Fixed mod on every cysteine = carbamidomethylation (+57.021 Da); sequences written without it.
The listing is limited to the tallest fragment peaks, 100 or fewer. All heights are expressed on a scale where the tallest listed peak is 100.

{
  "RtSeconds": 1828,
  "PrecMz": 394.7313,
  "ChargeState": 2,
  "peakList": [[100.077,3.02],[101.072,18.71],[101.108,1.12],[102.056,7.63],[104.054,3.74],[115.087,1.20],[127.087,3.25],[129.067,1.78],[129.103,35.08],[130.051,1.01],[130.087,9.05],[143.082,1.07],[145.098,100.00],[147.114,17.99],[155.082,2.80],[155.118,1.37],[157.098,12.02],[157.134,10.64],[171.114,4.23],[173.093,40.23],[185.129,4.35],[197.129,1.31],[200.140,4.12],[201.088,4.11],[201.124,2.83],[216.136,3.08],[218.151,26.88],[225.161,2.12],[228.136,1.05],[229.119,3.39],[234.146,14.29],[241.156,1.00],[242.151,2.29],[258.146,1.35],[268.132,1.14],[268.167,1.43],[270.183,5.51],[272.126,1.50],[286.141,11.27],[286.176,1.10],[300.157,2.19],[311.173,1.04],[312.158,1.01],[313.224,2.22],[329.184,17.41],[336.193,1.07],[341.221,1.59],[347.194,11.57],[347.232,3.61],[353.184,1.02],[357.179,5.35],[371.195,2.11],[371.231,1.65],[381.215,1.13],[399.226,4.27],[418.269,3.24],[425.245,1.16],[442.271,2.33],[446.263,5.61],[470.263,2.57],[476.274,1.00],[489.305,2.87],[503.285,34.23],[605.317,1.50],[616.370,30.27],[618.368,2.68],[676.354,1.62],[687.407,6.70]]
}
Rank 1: TALGVEAK
Assignment confidence: 99%
Modifications: none
Share of listed intensity explained: 82%
Bonds covered: 7 of 7
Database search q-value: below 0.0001
Source protein: Adenylate kinase (ADK1, Q5A4Q1)
Residues: 76-83
Species: Candida albicans
Observed mass: 787.448 Da
Peaks accounted for: 147.11 = y1 +K; 218.15 = y2 +A; 347.19 = y3 +E; 446.26 = y4 +V; 503.29 = y5 +G; 616.37 = y6 +L; 687.41 = y7 +A; 173.09 = b2 +TA; 286.18 = b3 +L; 442.27 = b5 +GV; 129.10 = y1-H2O; 130.09 = y1-NH3; 200.14 = y2-H2O; 201.12 = y2-NH3; 329.18 = y3-H2O; 155.08 = b2-H2O; 268.17 = b3-H2O; 145.10 = a2; 157.10 = internal GV; 157.13 = internal AL-CO; 171.11 = internal LG; 185.13 = internal AL; 201.09 = internal EA; 229.12 = internal VE; 242.15 = internal ALG; 268.13 = internal GVE-H2O; 270.18 = internal LGV; 286.14 = internal GVE; 300.16 = internal VEA; 341.22 = internal ALGV; 357.18 = internal GVEA; 399.23 = internal LGVE; 101.11 = imm. K; 102.06 = imm. E

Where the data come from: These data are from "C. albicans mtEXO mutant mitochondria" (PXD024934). The sample is from Candida albicans. Sample details: material: isolated mitochondria; extract: FASP trypsin digest. Digest: trypsin. Mass spectrometer LTQ Orbitrap Elite, fragmentation HCD.